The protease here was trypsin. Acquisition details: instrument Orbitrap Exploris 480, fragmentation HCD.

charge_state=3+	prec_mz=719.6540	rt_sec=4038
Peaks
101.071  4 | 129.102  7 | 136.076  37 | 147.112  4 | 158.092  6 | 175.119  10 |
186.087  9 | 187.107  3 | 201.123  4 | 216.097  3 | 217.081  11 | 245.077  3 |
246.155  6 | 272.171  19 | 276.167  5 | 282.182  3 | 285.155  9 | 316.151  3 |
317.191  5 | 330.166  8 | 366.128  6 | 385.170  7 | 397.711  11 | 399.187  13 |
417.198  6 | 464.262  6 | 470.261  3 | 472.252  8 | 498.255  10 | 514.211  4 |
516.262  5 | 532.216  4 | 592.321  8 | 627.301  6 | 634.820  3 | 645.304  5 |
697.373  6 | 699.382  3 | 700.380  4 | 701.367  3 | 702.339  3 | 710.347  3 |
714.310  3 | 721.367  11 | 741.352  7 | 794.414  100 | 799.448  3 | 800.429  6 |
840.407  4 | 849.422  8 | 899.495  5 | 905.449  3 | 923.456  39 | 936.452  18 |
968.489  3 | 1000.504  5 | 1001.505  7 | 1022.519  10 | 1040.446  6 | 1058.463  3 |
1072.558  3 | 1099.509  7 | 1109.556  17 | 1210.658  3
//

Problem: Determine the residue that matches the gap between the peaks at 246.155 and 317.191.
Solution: Gap of 71.036 observed, consistent with residue mass 71.037 for alanine (A).

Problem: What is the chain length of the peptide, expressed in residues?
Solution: 20 residues long.

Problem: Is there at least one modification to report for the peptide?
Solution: No.

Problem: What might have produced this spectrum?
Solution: NAVQDADADGTYSQEQFAAR, 0.99

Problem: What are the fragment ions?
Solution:
y1: 175.119
y2: 246.155
y3: 317.191
y4: 464.262
y5: 592.321
y6: 721.367
y7: 849.422
y8: 936.452
y9: 1099.509
b2: 186.087
b3: 285.155
b7: 714.310
a2: 158.092
imm Q: 101.071
imm Y: 136.076
Looks chimeric with: TDISVEPPQPEAR (2+, m/z 719.86): b2 217.081, b3 330.166, b4 417.198, y4 472.252, b5 516.262, b6 645.304, y7 794.414, y8 923.456, y9 1022.519, y10 1109.556